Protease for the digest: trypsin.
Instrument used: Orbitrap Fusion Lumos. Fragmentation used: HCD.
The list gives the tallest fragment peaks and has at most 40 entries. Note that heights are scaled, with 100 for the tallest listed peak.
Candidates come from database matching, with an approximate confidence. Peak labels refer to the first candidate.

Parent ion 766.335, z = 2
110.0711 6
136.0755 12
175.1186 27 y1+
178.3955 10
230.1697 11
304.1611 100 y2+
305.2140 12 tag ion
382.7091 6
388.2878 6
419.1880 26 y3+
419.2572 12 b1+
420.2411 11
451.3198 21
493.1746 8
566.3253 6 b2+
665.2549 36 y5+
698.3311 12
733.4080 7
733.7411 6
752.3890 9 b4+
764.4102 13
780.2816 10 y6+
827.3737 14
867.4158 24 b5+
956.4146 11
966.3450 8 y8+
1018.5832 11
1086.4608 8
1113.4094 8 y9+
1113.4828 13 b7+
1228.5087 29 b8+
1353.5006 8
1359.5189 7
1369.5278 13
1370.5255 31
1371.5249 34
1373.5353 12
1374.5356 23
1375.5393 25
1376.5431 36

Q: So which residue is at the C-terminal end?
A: That is arginine (R).

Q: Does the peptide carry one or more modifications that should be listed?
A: Yes. To report: a TMTpro tag on the N-terminus.

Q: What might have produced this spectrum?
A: [+304.2071]-NFGEDMDDER (99%)

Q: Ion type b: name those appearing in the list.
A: b1, b2, b4, b5, b7 and b8.

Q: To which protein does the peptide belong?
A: Polyadenylate-binding protein 1 (PABPC1, P11940), residues 197 to 206; it is shared, with other genes numbering 1.